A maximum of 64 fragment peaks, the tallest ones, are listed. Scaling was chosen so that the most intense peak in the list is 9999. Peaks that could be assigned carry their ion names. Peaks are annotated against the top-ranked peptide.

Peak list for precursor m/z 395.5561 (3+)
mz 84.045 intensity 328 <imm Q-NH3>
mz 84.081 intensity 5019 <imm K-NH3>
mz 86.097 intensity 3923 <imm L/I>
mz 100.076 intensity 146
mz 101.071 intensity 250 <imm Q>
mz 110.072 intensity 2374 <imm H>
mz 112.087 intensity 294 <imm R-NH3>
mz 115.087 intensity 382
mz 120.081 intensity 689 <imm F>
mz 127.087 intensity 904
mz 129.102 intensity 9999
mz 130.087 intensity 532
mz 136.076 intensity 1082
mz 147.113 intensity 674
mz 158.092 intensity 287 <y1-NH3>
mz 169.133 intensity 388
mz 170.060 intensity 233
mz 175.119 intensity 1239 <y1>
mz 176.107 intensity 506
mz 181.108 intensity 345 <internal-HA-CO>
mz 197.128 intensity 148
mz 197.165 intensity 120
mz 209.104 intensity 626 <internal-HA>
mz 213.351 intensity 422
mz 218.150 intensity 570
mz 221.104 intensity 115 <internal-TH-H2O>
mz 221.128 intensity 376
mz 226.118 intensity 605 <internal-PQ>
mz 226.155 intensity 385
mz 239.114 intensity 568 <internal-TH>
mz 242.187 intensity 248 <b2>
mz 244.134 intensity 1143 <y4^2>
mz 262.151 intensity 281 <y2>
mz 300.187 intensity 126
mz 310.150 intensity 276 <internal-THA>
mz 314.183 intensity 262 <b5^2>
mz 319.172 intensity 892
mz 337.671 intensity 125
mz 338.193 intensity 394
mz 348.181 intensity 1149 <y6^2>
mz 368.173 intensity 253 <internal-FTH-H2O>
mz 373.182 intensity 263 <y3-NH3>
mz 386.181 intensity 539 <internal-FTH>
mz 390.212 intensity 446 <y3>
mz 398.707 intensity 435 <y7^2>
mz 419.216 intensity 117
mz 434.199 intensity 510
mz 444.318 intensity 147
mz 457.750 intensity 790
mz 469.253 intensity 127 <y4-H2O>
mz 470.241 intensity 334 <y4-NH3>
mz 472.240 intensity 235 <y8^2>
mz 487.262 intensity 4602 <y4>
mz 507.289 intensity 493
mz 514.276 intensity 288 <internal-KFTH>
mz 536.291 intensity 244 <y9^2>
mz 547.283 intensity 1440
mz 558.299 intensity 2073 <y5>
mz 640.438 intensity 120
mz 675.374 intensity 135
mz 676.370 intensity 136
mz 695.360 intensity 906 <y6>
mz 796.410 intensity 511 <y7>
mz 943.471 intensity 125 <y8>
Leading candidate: LKFTHAPQSR
Confidence: 99%
Calculated mass: 1183.6462 Da; Precursor mass error: +0.2 ppm; Bonds covered: 9 of 9; Protein match: Uncharacterized protein (DPMN_121837, A0A9D4GQT9); Position in protein: 890-899; Organism: Dreissena polymorpha; Measured neutral mass: 1183.646 Da

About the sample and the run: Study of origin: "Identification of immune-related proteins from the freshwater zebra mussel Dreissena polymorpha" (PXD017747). The specimen is from Dreissena polymorpha. Cleaved with trypsin. MS used: Q Exactive HF.